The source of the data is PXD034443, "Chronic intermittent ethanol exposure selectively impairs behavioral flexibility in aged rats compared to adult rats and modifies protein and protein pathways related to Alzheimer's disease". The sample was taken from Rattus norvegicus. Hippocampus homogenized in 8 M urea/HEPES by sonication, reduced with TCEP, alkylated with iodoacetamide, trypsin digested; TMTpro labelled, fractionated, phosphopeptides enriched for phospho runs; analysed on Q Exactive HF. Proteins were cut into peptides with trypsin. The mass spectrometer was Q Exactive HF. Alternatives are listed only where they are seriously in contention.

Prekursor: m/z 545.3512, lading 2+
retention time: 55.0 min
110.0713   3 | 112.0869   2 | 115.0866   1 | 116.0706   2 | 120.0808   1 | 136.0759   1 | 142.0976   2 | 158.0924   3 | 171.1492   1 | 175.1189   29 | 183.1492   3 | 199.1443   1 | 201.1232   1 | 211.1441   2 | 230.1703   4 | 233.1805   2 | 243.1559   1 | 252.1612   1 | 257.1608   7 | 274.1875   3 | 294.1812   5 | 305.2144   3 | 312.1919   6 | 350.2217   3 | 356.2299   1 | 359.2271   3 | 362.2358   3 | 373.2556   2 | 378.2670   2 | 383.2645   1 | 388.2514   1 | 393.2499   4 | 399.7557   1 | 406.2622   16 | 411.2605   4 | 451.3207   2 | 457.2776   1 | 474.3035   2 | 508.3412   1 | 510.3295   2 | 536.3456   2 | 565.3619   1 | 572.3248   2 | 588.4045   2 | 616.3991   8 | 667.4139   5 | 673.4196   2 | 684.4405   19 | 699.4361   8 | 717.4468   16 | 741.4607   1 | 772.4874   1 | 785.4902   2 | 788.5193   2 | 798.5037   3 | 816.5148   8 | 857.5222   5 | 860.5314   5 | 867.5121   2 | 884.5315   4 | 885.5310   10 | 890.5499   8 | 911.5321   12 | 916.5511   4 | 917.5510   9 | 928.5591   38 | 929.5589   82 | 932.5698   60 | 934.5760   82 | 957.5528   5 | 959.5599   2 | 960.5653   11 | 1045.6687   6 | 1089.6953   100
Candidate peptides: {"[TMTpro]-TPITVVR": "almost certain, 99%"}
Formula: C43[13C]7H89N11[15N]2O13; Monoisotopic mass: 1088.6878 Da; Share of listed intensity explained: 40%; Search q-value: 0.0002; Species: Rattus norvegicus; Precursor neutral mass: 1088.688 Da; Residues whose order the peaks leave open: P2-I3
Fragment annotation: immonium R-NH3 = 112.0869, y1-NH3 = 158.0924, y1 = 175.1189, y2-NH3 = 257.1608, y2 = 274.1875, int(PIT-H2O) = 294.1812, whole tag = 305.2144, int(PIT) = 312.1919, y3-NH3 = 356.2299, y3 = 373.2556, a1 = 378.2670, b1 = 406.2622, int(PITV) = 411.2605, y4-NH3 = 457.2776, y4 = 474.3035, int(PITVV) = 510.3295, parent-H2O^2+ = 536.3456, a3 = 588.4045, b3 = 616.3991, y6-NH3 = 667.4139, y6 = 684.4405, b4-H2O = 699.4361, b4 = 717.4468, a5 = 788.5193, b5-H2O = 798.5037, b5 = 816.5148, parent = 1089.6953